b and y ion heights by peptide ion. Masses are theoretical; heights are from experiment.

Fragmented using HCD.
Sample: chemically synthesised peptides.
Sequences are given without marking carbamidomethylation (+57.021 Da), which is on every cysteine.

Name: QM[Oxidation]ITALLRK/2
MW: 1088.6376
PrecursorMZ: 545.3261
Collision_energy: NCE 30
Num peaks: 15
147.11 21 y1
276.10 40 b2
303.21 14 y2
351.24 13 y6++
389.19 3 b3
407.78 17 y7++
416.30 25 y3
472.27 50 b8++
481.30 7 y8++
529.38 40 y4
561.27 2 b5
600.42 60 y5
701.47 100 y6
814.55 87 y7
961.59 8 y8

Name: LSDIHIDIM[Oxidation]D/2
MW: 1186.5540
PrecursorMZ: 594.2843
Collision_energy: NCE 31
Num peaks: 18
134.04 12 y1
201.12 19 b2
281.08 42 y2
316.15 15 b3
394.16 6 y3
397.71 12 b7++
429.23 2 b4
454.25 2 b8++
566.29 35 b5
622.28 2 y5
679.38 18 b6
759.33 8 y6
794.40 100 b7
872.42 5 y7
907.49 61 b8
987.45 10 y8
1054.52 3 b9
1074.48 18 y9

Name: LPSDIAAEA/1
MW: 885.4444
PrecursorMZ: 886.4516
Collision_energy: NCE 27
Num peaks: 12
211.14 8 b2
219.10 2 y2
290.13 2 y3
298.18 4 b3
361.17 2 y4
413.20 100 b4
474.26 3 y5
526.29 69 b5
597.32 66 b6
668.36 54 b7
773.37 16 y8
797.40 58 b8

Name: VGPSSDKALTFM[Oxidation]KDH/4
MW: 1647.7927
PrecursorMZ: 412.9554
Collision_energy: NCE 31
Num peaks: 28
156.08 100 y1
157.10 33 b2
200.10 2 y3++
271.10 21 y2
273.62 3 y4++
303.15 5 y7+++
347.15 10 y5++
369.53 1 y9+++
397.68 13 y6++
399.20 14 y3
436.88 2 y11+++
454.22 7 y7++
465.89 6 y12+++
489.74 6 y8++
498.24 34 y13+++
498.58 24 b14+++
517.25 20 y14+++
546.23 22 y4
553.79 10 y9++
611.30 7 y10++
654.82 17 y11++
671.34 2 b7
693.30 19 y5
698.33 50 y12++
747.37 2 b14++
794.35 18 y6
907.43 7 y7
978.47 6 y8

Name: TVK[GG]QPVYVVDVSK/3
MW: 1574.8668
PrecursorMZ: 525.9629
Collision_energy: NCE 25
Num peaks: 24
147.11 2 y1
201.12 12 b2
234.14 2 y2
286.16 3 b4++
323.69 2 y6++
333.21 3 y3
334.69 6 b5++
384.22 11 b6++
405.22 8 y7++
443.26 3 b3
448.24 8 y4
465.76 4 b7++
503.28 9 y9++
547.31 27 y5
567.31 10 y10++
571.32 17 b4
646.38 28 y6
668.37 4 b5
688.38 16 y11++
767.44 11 b6
809.44 100 y7
908.51 2 y8
930.50 4 b7
1005.56 7 y9

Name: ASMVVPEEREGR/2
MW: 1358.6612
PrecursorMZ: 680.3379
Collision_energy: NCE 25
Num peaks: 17
175.12 11 y1
232.14 59 y2
290.12 20 b3
361.18 28 y3
389.19 69 b4
436.71 38 y7++
486.25 15 y8++
488.25 27 b5
517.28 28 y4
535.78 13 y9++
601.30 14 y10++
644.82 12 y11++
646.33 21 y5
872.42 100 y7
971.49 19 y8
1128.54 50 b10
1185.56 6 b11

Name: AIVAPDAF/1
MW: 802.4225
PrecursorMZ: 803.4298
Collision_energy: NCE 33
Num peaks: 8
166.09 8 y1
185.13 38 b2
237.12 11 y2
284.20 69 b3
352.15 6 y3
355.23 9 b4
449.20 100 y4
520.24 26 y5

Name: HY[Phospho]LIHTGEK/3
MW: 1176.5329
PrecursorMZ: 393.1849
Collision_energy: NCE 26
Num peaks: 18
147.11 36 y1
276.16 4 y2
286.15 32 y5++
333.18 22 y3
342.69 3 y6++
372.67 59 b5++
381.10 32 b2
399.23 4 y7++
423.19 36 b6++
434.22 85 y4
451.70 42 b7++
494.18 62 b3
516.22 100 b8++
520.74 30 y8++
571.28 23 y5
607.26 74 b4
684.37 6 y6
744.32 13 b5

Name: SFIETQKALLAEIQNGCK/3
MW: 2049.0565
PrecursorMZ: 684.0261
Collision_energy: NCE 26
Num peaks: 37
147.11 9 y1
235.11 66 b2
307.14 6 y2
348.19 23 b3
360.18 13 y6++
364.16 16 y3
417.72 7 b7++
424.70 4 y7++
453.24 20 b8++
460.22 14 y8++
477.23 13 b4
478.21 35 y4
509.78 18 b9++
516.76 16 y9++
566.32 22 b10++
578.28 6 b5
601.84 21 b11++
606.27 61 y5
666.36 21 b12++
672.87 5 y12++
706.34 10 b6
719.35 71 y6
736.90 4 y13++
787.42 34 y14++
834.44 8 b7
848.39 79 y7
851.94 64 y15++
905.47 42 b8
908.49 75 y16++
919.43 100 y8
1018.56 69 b9
1032.51 35 y9
1131.64 22 b10
1145.60 6 y10
1202.68 7 b11
1216.64 5 y11
1331.72 15 b12

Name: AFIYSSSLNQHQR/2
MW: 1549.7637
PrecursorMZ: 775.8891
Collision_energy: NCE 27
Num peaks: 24
175.12 14 y1
219.11 96 b2
303.18 23 y2
332.20 67 b3
440.24 23 y3
441.73 1 y7++
485.25 7 y8++
495.26 10 b4
528.76 20 y9++
568.30 14 y4
582.29 7 b5
610.29 59 y10++
666.84 49 y11++
682.34 33 y5
740.37 10 y12++
795.42 22 y6
882.45 37 y7
969.49 58 y8
1056.52 100 y9
1111.54 2 b10
1219.58 86 y10
1248.60 5 b11
1332.67 15 y11
1376.66 3 b12

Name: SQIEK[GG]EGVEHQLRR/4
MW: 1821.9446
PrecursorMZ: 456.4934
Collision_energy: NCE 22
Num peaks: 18
216.10 30 b2
329.18 4 b3
332.19 3 y8+++
350.68 2 b5++
355.21 3 y5++
415.21 2 b6++
419.74 9 y6++
455.92 15 y10+++
458.22 3 b4
469.27 6 y7++
493.25 12 b8++
497.78 34 y8++
498.93 16 y11+++
536.63 100 y12+++
562.30 16 y9++
579.31 1 y13+++
683.37 6 y10++
747.89 4 y11++

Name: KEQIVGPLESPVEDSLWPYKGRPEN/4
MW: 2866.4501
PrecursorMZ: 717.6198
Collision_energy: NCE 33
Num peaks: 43
133.06 2 y1
258.14 5 b2
299.68 4 b5++
328.19 10 b6++
350.69 2 y6++
359.16 10 y3
376.72 13 b7++
386.20 9 b3
432.22 3 y7++
433.26 3 b8++
480.75 36 y8++
497.78 3 b9++
499.29 23 b4
515.26 2 y4
541.30 3 b10++
572.28 29 y5
573.79 18 y9++
589.82 2 b11++
596.30 54 y15+++
598.36 38 b5
625.31 10 y16+++
630.33 2 y10++
639.36 2 b12++
655.38 100 b6
673.85 14 y11++
700.37 16 y6
731.36 18 y12++
738.37 1 y19+++
752.43 4 b7
795.88 47 y13++
845.42 28 y14++
863.44 9 y7
865.51 30 b8
893.94 55 y15++
937.46 23 y16++
960.49 83 y8
994.56 14 b9
1001.98 9 y17++
1058.52 2 y18++
1081.59 9 b10
1146.57 14 y9
1259.65 2 y10
1346.69 1 y11

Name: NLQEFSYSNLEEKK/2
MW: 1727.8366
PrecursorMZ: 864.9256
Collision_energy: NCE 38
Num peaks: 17
147.11 33 y1
228.13 98 b2
275.21 61 y2
356.19 100 b3
404.25 48 y3
424.23 4 y7++
485.24 24 b4
533.29 51 y4
622.81 5 y10++
646.38 34 y5
760.42 32 y6
847.45 70 y7
969.43 4 b8
1010.52 38 y8
1097.55 66 y9
1244.62 47 y10
1373.66 23 y11

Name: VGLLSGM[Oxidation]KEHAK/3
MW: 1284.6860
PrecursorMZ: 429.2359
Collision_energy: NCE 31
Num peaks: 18
147.11 17 y1
157.10 16 b2
218.15 14 y2
270.18 8 b3
355.21 11 y3
380.19 2 y6++
408.71 7 y7++
452.22 45 y8++
466.25 2 b9++
484.25 7 y4
508.76 53 y9++
565.31 21 y10++
593.82 100 y11++
612.35 6 y5
759.38 3 y6
816.40 10 y7
903.44 23 y8
1016.52 5 y9